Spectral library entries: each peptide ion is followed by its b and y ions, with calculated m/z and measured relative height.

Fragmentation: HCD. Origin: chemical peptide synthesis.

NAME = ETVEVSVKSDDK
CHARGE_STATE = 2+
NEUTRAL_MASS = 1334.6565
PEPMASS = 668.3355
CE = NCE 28
Ion m/z,height,Annotation
778.394,999,y7
877.463,652,y8
1006.505,640,y9
262.140,608,y2
553.290,496,y10^2
1105.573,284,y10
1074.531,282,b10
592.294,277,y5
459.209,268,b4
464.199,264,y4
231.098,248,b2
691.362,219,y6
603.814,184,y11^2
330.166,179,b3
503.756,164,y9^2
147.113,146,y1
439.235,111,y8^2
1189.558,104,b11
558.277,82,b5
377.167,48,y3
645.309,25,b6
//

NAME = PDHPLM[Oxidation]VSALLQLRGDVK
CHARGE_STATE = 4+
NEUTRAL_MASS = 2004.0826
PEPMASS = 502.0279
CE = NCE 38
Ion m/z,height,Annotation
246.181,999,y2
147.113,708,y1
354.163,680,b6^2
350.146,651,b3
954.522,503,y17^2
928.557,479,y8
560.283,476,b5
815.473,433,y7
707.318,313,b6
280.645,299,b5^2
600.359,241,y11^2
687.415,240,y6
447.199,190,b4
556.843,165,y10^2
521.324,161,y9^2
464.782,147,y8^2
1041.641,133,y9
1199.711,127,y11
1112.679,92,y10
574.331,89,y5
649.893,73,y12^2
403.697,61,b7^2
964.456,59,b9
213.087,58,b2
806.387,45,b7
418.230,39,y4
408.240,35,y7^2
482.731,28,b9^2
//

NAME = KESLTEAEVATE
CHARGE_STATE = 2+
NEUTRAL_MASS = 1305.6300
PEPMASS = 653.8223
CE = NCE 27
Ion m/z,height,Annotation
249.108,999,y2
1058.536,638,b10
987.499,535,b9
888.431,491,b8
148.060,417,y1
494.253,194,b9^2
580.296,175,b11^2
320.145,166,y3
444.719,150,b8^2
759.388,124,b7
688.351,107,b6
1159.584,99,b11
529.772,90,b10^2
458.261,67,b4
559.309,55,b5
419.214,45,y4
258.145,33,b2
380.198,19,b7^2
548.256,19,y5
345.177,14,b3
619.293,13,y6
748.336,10,y7
//

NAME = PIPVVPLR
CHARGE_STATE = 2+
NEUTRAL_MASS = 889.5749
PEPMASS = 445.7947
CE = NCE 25
Ion m/z,height,Annotation
340.726,999,y6^2
680.445,839,y6
211.144,250,b2
484.324,94,y4
385.256,58,y3
583.393,41,y5
397.268,20,y7^2
175.119,7,y1
308.197,5,b3
793.529,5,y7
407.265,4,b4
288.203,3,y2
506.334,3,b5
//

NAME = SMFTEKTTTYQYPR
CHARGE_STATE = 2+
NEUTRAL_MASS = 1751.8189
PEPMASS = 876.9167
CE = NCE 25
Ion m/z,height,Annotation
1029.500,999,y8
767.880,540,y12^2
928.452,501,y7
1157.595,398,y9
694.346,351,y11^2
825.381,293,b7
827.405,263,y6
726.357,227,y5
272.172,224,y2
219.080,174,b2
596.238,169,b5
833.401,165,y13^2
1286.638,146,y10
435.235,144,y3
563.294,134,y4
724.333,130,b6
579.301,109,y9^2
366.148,79,b3
926.429,74,b8
467.196,73,b4
1318.598,53,b11
1481.662,47,b12
1387.685,46,y11
1027.476,42,b9
//

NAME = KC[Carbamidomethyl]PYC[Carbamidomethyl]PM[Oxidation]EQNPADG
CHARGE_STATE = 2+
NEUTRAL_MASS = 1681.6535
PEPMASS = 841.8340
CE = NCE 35
Ion m/z,height,Annotation
359.156,999,y4
289.133,361,b2
709.280,306,b5
1324.512,151,b10
549.249,89,b4
262.103,89,y3
473.199,88,y5
1082.410,73,b8
191.066,64,y2
953.368,61,b7
541.709,53,b8^2
662.760,51,b10^2
1210.469,49,b9
974.388,42,y9
605.738,40,b9^2
477.188,37,b7^2
806.332,29,b6
730.300,28,y7
386.186,18,b3
711.286,15,b11^2
//

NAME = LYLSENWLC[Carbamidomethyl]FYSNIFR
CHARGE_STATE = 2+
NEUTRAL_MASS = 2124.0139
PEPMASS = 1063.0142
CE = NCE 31
Ion m/z,height,Annotation
1219.593,999,y9
1106.509,981,y8
946.478,606,y7
277.155,520,b2
799.410,231,y6
1405.672,223,y10
636.346,201,y5
1519.715,194,y11
906.436,179,b7
175.119,148,y1
322.187,145,y2
//

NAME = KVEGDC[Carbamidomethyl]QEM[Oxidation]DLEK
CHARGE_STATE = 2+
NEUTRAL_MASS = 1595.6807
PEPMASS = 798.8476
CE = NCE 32
Ion m/z,height,Annotation
1369.525,999,y11
147.113,859,y1
389.239,665,y3
1240.482,654,y10
276.155,639,y2
357.213,567,b3
1208.456,563,b10
529.262,536,b5
228.171,449,b2
1068.434,418,y8
1468.593,408,y12
504.266,355,y4
946.393,346,b8
651.302,339,y5
780.344,285,y6
817.351,228,b7
1450.583,214,b12
604.732,210,b10^2
1321.540,191,b11
689.292,146,b6
908.403,129,y7
1183.461,124,y9
685.266,97,y11^2
1093.429,88,b9
414.235,85,b4
734.800,62,y12^2
547.218,60,b9^2
473.700,52,b8^2
725.795,36,b12^2
534.720,32,y8^2
620.745,31,y10^2
//

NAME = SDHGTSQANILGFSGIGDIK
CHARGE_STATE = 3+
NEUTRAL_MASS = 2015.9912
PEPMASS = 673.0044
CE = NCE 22
Ion m/z,height,Annotation
893.473,999,y9
506.228,730,b10^2
1006.557,404,y10
449.686,343,b9^2
898.365,304,b9
1011.449,283,b10
562.770,204,b11^2
689.383,190,y7
836.451,180,y8
602.351,169,y6
503.782,168,y10^2
591.281,98,b12^2
784.322,61,b8
432.245,61,y4
664.815,50,b13^2
260.197,46,y2
708.331,45,b14^2
418.729,40,y8^2
1181.555,34,b12
713.285,34,b7
545.329,29,y5
1119.641,29,y11
1124.533,28,b11
375.224,26,y3
879.408,25,b18^2
560.324,24,y11^2
147.113,22,y1
392.665,21,b8^2
736.842,17,b15^2
793.384,13,b16^2
447.240,9,y9^2
357.146,7,b7^2
935.950,6,b19^2
1233.684,6,y12
340.125,6,b3
821.895,6,b17^2
585.226,5,b6
617.346,5,y12^2
1328.623,5,b13
345.195,4,y7^2
//

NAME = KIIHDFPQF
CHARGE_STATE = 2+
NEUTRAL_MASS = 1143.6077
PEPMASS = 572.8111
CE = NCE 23
Ion m/z,height,Annotation
490.272,999,b8^2
391.198,370,y3
754.425,340,b6
790.352,119,y6
607.356,113,b5
492.329,101,b4
538.266,99,y4
355.270,93,b3
426.242,87,b7^2
166.086,87,y1
979.536,85,b8
294.145,54,y2
851.477,54,b7
903.436,45,y7
653.293,26,y5
1016.520,24,y8
242.186,21,b2
377.716,17,b6^2
//

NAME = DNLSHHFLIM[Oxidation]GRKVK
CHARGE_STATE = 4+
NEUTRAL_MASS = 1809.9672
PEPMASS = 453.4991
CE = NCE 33
Ion m/z,height,Annotation
230.077,999,b2
622.868,840,y10^2
490.278,747,y12^3
147.113,653,y1
554.339,580,y9^2
461.268,574,y11^3
424.263,387,y7^2
527.973,356,y13^3
480.805,346,y8^2
415.581,321,y10^3
734.434,206,y6
587.399,198,y5
847.518,126,y7
734.914,103,y12^2
246.181,98,y2
691.398,87,y11^2
367.721,84,y6^2
960.602,74,y8
343.161,54,b3
1107.671,48,y9
369.895,41,y9^3
565.987,37,y14^3
352.659,24,b6^2
//